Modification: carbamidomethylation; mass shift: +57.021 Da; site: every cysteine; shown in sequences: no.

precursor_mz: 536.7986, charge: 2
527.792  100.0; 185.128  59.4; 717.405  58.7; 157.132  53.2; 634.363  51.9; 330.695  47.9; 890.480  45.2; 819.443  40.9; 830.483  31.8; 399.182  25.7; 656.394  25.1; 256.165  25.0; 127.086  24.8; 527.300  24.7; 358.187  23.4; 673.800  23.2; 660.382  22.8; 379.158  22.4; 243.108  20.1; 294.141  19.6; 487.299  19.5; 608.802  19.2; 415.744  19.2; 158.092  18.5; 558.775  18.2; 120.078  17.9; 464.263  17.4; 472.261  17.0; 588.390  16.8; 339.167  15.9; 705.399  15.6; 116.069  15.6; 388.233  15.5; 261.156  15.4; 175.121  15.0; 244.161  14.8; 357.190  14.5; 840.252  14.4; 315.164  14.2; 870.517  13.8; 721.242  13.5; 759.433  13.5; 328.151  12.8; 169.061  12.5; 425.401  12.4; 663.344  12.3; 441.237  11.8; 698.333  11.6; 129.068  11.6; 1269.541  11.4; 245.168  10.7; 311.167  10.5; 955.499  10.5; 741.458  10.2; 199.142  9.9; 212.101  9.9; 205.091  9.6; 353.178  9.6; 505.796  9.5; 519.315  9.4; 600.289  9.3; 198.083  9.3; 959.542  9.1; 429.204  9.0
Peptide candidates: {"QNIGPVAAFR": "secure, 99%"}
Theoretical neutral mass: 1071.5825 Da
Intensity explained: 30%
Bond coverage: 5 of 9
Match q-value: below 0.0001
From protein: Acyl-CoA synthetase short-chain family member 3, mitochondrial (ACSS3, Q9H6R3)
Taxon: Homo sapiens
Neutral mass: 1071.583 Da
Annotated peaks: 120.078 [imm(F)] | 158.092 [y1-NH3] | 175.121 [y1] | 243.108 [b2] | 330.695 [y6(2+)] | 339.167 [b3-NH3] | 415.744 [y8(2+)] | 464.263 [y4] | 527.792 [parent-H2O(2+)] | 660.382 [y6] | 663.344 [b7-NH3] | 717.405 [y7] | 830.483 [y8]

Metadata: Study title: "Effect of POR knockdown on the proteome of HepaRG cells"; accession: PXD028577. Material from Homo sapiens was analysed. Recorded for this sample: strain: HepaRG; material: differentiated HepaRG cells. The digest was prepared with trypsin. Analysis was carried out on 6550 iFunnel Q-TOF LC/MS.